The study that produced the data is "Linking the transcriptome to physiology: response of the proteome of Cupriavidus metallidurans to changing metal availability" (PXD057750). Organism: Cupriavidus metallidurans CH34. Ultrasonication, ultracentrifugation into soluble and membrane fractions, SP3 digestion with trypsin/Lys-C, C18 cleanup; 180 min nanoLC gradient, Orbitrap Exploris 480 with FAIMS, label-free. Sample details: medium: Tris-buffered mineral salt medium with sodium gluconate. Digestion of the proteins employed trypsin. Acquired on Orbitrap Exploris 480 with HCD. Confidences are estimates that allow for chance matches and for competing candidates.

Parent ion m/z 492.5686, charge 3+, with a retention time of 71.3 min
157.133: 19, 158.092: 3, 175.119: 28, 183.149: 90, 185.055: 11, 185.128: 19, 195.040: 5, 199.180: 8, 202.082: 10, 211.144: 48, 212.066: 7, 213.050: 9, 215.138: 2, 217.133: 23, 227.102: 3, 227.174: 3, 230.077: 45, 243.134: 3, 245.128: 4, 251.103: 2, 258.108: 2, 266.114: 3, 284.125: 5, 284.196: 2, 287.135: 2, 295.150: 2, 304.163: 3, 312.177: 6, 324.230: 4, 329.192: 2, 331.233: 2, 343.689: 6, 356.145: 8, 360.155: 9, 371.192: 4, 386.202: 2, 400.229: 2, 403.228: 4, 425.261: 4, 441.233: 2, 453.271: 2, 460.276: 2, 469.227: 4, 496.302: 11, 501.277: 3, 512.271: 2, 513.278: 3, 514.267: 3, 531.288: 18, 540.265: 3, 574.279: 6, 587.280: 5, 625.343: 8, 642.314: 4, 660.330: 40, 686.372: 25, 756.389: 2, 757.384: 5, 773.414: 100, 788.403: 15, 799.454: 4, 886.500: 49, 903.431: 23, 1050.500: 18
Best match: DNVPFDYEALHR
Certainty: firm, 99%
Mods: none | Chemical formula: C66H94N18O21 | Precursor error: -0.1 ppm | Bonds covered: 10 of 11 | Taxon: Cupriavidus metallidurans | Neutral mass: 1474.684 Da | Stretches of unproven order: D1-N2
Assignments:
y1: 175.119
y2: 312.177
y3: 425.261
y4: 496.302
y5: 625.343
y6: 788.403
y7: 903.431
y8: 1050.500
y9++: 574.279
b2: 230.077
y1-NH3: 158.092
y2-NH3: 295.150
b2-H2O: 212.066
b2-NH3: 213.050
a2: 202.082
int(PFD): 360.155